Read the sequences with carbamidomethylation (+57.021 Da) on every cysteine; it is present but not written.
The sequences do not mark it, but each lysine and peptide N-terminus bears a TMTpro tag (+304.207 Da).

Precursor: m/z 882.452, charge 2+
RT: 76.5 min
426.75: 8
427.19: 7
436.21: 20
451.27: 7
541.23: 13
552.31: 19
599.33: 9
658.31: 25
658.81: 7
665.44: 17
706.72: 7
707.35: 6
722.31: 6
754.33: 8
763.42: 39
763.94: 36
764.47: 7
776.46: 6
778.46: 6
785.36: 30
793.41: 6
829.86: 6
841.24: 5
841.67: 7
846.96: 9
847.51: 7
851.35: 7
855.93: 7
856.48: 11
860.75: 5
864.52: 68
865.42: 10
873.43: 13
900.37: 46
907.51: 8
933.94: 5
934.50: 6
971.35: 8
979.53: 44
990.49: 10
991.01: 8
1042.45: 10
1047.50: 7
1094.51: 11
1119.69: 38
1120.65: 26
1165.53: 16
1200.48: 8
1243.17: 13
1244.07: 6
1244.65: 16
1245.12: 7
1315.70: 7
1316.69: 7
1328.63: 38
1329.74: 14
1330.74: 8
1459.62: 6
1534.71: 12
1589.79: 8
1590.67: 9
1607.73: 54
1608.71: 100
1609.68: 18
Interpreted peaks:
mz,ion
665.44,y5
722.31,y6 +G
793.41,y7 +A
864.52,y8 +A
979.53,y9 +D
1094.51,y10 +D
1165.53,y11 +A
1328.63,y12 +Y
436.21,b1 +M
599.33,b2 +Y
785.36,b4 +AD
900.37,b5 +D
971.35,b6 +A
1042.45,b7 +A
1200.48,b9 +GT
1589.79,b12 +YLL
776.46,y7-NH3
847.51,y8-NH3
1459.62,b11-NH3
873.43,p-H2O 2+
865.42,y8 iso1
1329.74,y12 iso1
1590.67,b12 iso1
Candidate peptides:
1) MYADDAAGTYLLR 0.99
Formula: C72[13C]7H123N17[15N]2O24S
Calculated mass: 1762.8885 Da
Matched intensity: 40%
Cleavages seen: 10 of 12
Source protein: Secreted protein (KY5_1957c, A0A291Q657)
Organism: Streptomyces formicae
Neutral mass: 1762.889 Da
Order not fixed by the main ion series: Y10-L12

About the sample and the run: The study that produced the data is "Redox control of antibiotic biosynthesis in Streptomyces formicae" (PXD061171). The sample comes from Streptomyces formicae. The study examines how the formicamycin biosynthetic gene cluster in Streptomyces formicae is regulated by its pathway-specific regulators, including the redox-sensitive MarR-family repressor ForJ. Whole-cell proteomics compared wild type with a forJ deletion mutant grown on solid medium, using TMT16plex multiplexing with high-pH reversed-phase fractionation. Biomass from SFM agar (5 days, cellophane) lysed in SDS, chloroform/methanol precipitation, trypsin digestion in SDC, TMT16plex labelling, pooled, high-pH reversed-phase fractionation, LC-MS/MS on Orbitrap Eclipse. The proteins had been digested by trypsin. Recorded with CID fragmentation (instrument: Orbitrap Eclipse). Fragment tolerance: 0.5 m/z.